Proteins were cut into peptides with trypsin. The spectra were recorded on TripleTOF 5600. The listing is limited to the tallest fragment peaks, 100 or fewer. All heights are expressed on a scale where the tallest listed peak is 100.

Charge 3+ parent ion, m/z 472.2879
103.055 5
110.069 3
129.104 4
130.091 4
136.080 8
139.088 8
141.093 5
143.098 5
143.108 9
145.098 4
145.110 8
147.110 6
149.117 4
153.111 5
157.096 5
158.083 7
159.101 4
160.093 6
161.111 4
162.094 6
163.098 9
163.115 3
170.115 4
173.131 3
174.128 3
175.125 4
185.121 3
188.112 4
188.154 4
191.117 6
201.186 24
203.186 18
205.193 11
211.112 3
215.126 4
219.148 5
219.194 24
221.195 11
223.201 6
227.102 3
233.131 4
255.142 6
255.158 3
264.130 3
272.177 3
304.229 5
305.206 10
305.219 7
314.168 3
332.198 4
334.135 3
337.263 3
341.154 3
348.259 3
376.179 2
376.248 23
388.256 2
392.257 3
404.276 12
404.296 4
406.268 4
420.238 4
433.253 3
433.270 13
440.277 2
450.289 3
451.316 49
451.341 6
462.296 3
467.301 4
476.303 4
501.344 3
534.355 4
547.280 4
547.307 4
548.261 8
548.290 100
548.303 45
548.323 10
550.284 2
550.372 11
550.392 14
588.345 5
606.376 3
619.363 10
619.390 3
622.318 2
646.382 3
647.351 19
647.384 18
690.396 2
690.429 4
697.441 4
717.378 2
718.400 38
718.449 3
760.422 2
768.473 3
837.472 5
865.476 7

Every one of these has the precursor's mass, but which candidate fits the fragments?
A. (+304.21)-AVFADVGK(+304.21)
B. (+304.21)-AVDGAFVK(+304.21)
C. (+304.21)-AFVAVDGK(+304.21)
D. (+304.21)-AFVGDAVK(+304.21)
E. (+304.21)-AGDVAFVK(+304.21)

Choice E, (+304.21)-AGDVAFVK(+304.21). Matched ions (b and y): 2 for A, 6 for B, 2 for C, 4 for D and 8 for E.

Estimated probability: 98%
Assignments: 451.316 (y1) | 550.392 (y2) | 697.441 (y3) | 376.248 (b1) | 433.270 (b2) | 548.303 (b3) | 718.400 (b5) | 865.476 (b6) | 348.259 (a1) | 837.472 (a6)